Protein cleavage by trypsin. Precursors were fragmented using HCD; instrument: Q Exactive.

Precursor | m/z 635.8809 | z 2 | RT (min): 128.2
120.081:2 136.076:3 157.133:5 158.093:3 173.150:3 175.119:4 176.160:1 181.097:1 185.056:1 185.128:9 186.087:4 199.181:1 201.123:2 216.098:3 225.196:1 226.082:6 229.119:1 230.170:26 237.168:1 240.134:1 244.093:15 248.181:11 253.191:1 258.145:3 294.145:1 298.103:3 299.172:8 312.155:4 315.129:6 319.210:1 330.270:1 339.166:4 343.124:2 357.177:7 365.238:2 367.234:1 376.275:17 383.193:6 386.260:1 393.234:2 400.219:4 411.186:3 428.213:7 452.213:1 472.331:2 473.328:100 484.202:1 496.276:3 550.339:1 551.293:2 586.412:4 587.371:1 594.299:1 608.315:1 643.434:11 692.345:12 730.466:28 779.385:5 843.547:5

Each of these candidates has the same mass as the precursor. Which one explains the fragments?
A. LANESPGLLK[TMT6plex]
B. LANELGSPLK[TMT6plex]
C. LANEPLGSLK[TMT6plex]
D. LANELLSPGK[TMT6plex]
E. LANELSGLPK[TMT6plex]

Option E: LANELSGLPK[TMT6plex]. Match counts for b and y ions: 5 for A, 7 for B, 5 for C, 6 for D and 9 for E.

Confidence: 0.99
Annotated peaks: 376.275 y1 +K[TMT6plex], 473.328 y2 +P, 586.412 y3 +L, 643.434 y4 +G, 730.466 y5 +S, 843.547 y6 +L, 185.128 b2 +LA, 299.172 b3 +N, 428.213 b4 +E, 411.186 b4-NH3, 157.133 a2, 400.219 a4, 158.093 AN-CO internal, 186.087 AN internal, 201.123 LS internal, 216.098 NE-CO internal, 226.082 NE-H2O internal, 240.134 LSG-H2O internal, 244.093 NE internal, 258.145 LSG internal, 315.129 ANE internal, 339.166 NEL-H2O internal, 357.177 NEL internal, 230.170 intact tag